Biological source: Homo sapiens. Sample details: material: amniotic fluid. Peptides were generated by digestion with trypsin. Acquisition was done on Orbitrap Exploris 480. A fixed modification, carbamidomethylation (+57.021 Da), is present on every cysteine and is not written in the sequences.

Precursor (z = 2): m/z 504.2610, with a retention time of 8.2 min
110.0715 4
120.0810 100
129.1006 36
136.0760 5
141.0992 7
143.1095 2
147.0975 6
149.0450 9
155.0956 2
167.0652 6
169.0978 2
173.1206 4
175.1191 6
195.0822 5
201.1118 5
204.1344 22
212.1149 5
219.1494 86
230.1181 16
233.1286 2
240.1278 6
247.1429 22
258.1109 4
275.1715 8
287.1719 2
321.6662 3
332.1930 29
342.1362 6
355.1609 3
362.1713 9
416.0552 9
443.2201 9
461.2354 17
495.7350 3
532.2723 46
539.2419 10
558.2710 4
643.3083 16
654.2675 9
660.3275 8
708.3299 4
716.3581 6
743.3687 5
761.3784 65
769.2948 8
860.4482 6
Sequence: unassigned
Neutral mass: 1006.507 Da